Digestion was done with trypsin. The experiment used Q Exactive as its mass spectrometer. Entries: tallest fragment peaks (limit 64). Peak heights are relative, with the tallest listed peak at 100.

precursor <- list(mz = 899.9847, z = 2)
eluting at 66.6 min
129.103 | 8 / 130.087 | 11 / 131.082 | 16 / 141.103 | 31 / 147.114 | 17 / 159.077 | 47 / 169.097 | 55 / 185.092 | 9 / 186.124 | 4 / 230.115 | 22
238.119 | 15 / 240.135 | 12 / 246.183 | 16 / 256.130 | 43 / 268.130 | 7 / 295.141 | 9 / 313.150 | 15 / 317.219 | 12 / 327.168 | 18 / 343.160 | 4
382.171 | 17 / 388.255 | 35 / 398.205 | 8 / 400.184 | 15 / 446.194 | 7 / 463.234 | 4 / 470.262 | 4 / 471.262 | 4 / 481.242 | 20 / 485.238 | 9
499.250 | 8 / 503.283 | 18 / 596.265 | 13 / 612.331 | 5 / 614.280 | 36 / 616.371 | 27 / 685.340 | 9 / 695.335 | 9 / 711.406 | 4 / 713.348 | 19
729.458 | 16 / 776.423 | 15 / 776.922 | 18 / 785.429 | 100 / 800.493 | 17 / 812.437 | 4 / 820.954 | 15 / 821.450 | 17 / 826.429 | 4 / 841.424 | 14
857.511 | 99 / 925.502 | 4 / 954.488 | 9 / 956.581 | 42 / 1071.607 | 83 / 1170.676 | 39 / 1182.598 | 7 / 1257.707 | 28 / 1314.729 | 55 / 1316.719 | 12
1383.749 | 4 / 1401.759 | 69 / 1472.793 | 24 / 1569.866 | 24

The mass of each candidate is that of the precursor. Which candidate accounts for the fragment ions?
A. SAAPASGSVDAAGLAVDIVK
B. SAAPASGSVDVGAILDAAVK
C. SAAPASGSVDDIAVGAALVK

SAAPASGSVDVGAILDAAVK, choice B.

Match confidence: 99%
Peak labels: y1-18 129.103, y1-17 130.087, a2 131.082, int AP-28 141.103, y1 147.114, b2 159.077, int AP 169.097, b3 230.115, int PAS-18 238.119, int AAP 240.135, y2 246.183, int PAS 256.130, int PASG 313.150, y3 317.219, b4 327.168, int DVGA 343.160, y4 388.255, b5 398.205, int PASGS 400.184, b6 485.238, int PASGSV 499.250, y5 503.283, y6 616.371, y7 729.458, y17-18^2 776.423, y17-17^2 776.922, y17^2 785.429, y8 800.493, y18-17^2 812.437, y18^2 820.954, y18^2 M+1 821.450, y9 857.511, y10 956.581, y11 1071.607, y12 1170.676, y13 1257.707, y14 1314.729, y15-18 1383.749, y15 1401.759, y16 1472.793, y17 1569.866